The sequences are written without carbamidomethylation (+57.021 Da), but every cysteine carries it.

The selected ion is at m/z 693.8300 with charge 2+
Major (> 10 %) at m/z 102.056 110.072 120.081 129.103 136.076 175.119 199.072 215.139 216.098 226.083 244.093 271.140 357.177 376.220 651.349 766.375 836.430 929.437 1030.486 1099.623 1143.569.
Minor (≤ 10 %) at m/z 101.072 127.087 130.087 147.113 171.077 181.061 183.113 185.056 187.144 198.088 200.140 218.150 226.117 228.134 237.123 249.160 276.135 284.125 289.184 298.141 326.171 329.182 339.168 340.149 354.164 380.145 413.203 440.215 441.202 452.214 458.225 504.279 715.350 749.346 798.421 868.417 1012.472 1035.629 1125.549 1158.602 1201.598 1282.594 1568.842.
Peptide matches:
* NELTYDFQSAAK - confident
Chemical formula: C61H91N15O22 | Calculated monoisotopic mass: 1385.6463 Da | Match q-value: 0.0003 | Precursor neutral mass: 1385.645 Da
Identified fragments: imm. Q (101.072) | imm. E (102.056) | imm. F (120.081) | y1-H2O (129.103) | y1-NH3 (130.087) | imm. Y (136.076) | y1 (147.113) | int. LT-CO (187.144) | y2-H2O (200.140) | int. LT (215.139) | a2 (216.098) | y2 (218.150) | b2-H2O (226.083) | b2 (244.093) | int. FQ (276.135) | y3 (289.184) | a3 (329.182) | b3-H2O (339.168) | b3-NH3 (340.149) | b3 (357.177) | y4 (376.220) | int. TYD (380.145) | b4-H2O (440.215) | b4-NH3 (441.202) | b4 (458.225) | y5 (504.279) | y6 (651.349) | y7-NH3 (749.346) | y7 (766.375) | y8 (929.437) | y9-H2O (1012.472) | y9 (1030.486) | y10-H2O (1125.549) | y10 (1143.569)

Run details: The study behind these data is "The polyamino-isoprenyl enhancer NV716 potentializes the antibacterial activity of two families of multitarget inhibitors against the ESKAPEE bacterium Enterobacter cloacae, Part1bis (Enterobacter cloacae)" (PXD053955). Material from Enterobacter cloacae was analysed. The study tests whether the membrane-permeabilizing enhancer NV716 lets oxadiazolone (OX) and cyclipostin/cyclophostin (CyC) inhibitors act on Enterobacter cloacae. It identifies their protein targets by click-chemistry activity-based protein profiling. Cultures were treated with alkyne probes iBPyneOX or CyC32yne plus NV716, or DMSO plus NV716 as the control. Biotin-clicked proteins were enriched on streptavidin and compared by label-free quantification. Conditions of this sample: strain: ATCC 23355; material: cell lysate; extract: streptavidin enrichment of click-labelled proteins. Digested with trypsin. The instrument used was Q Exactive Plus. Fragment m/z values are singly charged equivalents where a charge could be assigned, and as recorded otherwise.